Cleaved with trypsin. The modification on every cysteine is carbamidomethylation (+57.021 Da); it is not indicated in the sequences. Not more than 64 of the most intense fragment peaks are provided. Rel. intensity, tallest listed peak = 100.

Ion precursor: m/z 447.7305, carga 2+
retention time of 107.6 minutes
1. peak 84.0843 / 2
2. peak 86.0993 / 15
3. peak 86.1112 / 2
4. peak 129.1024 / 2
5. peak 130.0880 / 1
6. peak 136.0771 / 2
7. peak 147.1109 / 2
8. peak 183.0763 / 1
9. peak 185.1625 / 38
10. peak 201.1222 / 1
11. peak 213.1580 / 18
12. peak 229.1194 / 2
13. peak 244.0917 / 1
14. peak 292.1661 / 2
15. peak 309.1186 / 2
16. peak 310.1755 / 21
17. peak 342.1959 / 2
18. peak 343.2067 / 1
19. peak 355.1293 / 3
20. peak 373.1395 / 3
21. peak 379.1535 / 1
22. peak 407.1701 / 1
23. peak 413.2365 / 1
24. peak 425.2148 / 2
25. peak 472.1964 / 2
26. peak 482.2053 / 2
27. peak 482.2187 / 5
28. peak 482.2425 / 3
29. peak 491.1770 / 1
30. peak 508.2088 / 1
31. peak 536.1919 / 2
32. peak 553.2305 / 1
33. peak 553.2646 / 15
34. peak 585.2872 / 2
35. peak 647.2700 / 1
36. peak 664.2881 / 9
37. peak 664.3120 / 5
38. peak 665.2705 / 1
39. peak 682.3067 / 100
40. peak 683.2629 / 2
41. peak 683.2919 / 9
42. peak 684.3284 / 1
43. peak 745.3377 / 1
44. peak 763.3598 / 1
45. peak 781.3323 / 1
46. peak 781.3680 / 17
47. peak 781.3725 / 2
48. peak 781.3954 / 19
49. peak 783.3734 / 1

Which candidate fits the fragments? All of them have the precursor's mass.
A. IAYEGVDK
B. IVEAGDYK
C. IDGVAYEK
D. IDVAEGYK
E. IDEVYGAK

(B)

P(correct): 99%
Assignments: 86.0993 L/I immonium, 129.1024 y1-H2O, 130.0880 y1-NH3, 136.0771 Y immonium, 147.1109 y1, 185.1625 a2, 201.1222 internal VE-CO, 213.1580 b2, 229.1194 internal VE, 244.0917 internal AGD, 292.1661 y2-H2O, 310.1755 y2, 342.1959 b3, 413.2365 b4, 482.2187 y4, 553.2646 y5, 585.2872 b6, 664.2881 y6-H2O, 665.2705 y6-NH3, 682.3067 y6, 763.3598 y7-H2O, 781.3725 y7